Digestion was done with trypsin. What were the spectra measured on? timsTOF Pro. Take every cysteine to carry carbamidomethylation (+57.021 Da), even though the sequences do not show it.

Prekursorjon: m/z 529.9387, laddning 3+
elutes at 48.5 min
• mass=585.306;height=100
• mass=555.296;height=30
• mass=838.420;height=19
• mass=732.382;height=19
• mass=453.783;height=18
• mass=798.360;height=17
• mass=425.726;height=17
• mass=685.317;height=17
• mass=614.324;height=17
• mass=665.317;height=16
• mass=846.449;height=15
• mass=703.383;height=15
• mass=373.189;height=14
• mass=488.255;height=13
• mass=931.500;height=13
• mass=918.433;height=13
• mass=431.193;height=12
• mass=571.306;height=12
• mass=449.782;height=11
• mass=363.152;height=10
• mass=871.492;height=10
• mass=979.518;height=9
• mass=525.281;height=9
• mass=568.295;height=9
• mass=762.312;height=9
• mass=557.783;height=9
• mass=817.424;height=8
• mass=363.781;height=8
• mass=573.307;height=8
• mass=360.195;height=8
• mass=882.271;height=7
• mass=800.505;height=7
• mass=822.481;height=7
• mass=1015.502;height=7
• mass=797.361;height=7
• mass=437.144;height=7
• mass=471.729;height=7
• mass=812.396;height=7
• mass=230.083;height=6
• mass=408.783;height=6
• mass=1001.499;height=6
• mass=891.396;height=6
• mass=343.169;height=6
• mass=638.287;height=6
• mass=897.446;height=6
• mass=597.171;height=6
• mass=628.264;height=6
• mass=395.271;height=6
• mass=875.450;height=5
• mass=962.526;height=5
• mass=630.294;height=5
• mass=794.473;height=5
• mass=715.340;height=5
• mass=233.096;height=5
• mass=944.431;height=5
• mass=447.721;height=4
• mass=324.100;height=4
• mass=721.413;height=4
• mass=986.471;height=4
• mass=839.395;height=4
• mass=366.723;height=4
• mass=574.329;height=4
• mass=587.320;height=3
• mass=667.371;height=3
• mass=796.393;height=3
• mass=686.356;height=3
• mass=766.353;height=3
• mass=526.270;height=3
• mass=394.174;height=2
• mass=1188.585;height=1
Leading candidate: VICTVPGEFPGAGQR
Match probability: 99%
Explained intensity: 40% | Bonds covered: 8 of 14 | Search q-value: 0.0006 | Observed mass: 1586.794 Da | Order not shown by the fragments: V1-C3, G7-E8, G11-A12, G13-R15
Peak labels:
343.169 → y3-NH3
360.195 → y3
373.189 → b3
431.193 → int. PGEF
488.255 → y5
555.296 → b5-H2O
557.783 → y11^2
568.295 → y6-NH3
573.307 → b5
585.306 → y6
715.340 → y7-NH3
732.382 → y7
838.420 → b8-H2O
918.433 → y9
1015.502 → y10